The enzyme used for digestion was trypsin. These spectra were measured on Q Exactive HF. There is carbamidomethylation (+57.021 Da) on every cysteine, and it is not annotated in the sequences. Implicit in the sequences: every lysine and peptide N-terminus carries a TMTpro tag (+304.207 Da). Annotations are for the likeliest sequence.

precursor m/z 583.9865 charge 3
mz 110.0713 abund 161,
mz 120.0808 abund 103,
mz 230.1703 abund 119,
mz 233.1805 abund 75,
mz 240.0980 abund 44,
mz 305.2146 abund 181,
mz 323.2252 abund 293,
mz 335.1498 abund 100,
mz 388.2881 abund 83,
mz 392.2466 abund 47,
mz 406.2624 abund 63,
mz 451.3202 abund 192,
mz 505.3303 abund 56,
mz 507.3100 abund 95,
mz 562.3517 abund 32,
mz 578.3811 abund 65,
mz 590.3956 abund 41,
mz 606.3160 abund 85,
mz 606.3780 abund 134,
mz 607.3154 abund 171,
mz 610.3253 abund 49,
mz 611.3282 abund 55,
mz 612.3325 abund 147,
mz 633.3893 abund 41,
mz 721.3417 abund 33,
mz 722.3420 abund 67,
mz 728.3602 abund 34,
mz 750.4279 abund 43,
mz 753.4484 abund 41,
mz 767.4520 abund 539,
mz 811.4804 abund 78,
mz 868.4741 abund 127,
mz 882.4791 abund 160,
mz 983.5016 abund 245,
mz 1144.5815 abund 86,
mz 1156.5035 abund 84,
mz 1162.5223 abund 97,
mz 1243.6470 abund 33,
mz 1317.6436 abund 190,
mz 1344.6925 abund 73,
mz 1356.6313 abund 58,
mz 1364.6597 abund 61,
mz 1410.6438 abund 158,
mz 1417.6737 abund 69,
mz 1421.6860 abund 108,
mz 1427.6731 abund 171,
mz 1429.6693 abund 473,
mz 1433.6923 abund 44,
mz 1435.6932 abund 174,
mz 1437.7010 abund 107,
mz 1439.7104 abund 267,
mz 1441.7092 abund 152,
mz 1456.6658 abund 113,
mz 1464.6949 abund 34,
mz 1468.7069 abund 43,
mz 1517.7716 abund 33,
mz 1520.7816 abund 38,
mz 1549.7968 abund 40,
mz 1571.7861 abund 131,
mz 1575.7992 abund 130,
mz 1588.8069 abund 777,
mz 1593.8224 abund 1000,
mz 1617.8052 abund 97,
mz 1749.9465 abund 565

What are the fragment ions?
120.0808 is imm(F) | 305.2146 is tag ion | 406.2624 is b1 | 451.3202 is y1 | 507.3100 is b2 | 578.3811 is a3 | 590.3956 is y2-17 | 606.3780 is b3 | 750.4279 is y3-17 | 753.4484 is b4 | 767.4520 is y3 | 868.4741 is b5 | 882.4791 is y4 | 983.5016 is b6 | 1144.5815 is y6 | 1243.6470 is y7 | 1344.6925 is y8 | 1749.9465 is precursor

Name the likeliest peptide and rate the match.
TTVFDDCRK - 0.99

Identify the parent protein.
Syntaxin binding protein 3 (Stxbp3, Q99PV2), residues 20 to 28.

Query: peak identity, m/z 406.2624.
Peak at m/z 406.2624, assigned b1: the first residue (T), charge 1+.

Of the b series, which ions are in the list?
b1, b2, b3, b4, b5 and b6.

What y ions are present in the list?
y1, y3, y4, y6, y7 and y8.